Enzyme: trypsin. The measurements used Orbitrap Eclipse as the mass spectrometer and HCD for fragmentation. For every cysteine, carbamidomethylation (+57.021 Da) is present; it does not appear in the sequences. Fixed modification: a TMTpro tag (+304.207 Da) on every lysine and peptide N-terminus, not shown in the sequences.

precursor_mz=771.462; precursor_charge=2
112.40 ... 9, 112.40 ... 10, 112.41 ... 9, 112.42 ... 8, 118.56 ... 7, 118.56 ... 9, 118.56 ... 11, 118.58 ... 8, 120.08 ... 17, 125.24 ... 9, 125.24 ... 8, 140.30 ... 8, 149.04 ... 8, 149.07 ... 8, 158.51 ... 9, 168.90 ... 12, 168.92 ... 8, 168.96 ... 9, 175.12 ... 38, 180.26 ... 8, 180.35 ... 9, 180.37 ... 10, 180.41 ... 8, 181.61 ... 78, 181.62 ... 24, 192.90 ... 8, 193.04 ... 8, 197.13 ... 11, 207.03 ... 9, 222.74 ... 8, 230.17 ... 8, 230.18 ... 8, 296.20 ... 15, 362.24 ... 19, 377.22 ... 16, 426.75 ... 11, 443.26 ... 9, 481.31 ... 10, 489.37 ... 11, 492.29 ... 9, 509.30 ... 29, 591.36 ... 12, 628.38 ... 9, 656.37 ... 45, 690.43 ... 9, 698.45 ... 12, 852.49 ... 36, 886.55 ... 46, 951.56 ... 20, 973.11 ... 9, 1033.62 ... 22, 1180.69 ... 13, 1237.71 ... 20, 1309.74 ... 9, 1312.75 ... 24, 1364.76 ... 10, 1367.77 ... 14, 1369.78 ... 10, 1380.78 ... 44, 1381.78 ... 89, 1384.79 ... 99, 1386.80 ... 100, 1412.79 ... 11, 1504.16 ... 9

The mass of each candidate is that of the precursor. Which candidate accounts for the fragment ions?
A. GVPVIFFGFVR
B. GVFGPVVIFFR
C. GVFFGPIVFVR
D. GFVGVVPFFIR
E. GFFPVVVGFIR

Answer: E

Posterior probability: 99%
Identified fragments: immonium F 120.08 | y(1) 175.12 | int PVV 296.20 | b(1) 362.24 | int FPVV 443.26 | a(2) 481.31 | y(4) 492.29 | b(2) 509.30 | y(5) 591.36 | a(3) 628.38 | b(3) 656.37 | y(6) 690.43 | b(5) 852.49 | y(8) 886.55 | b(6) 951.56 | y(9) 1033.62 | y(10) 1180.69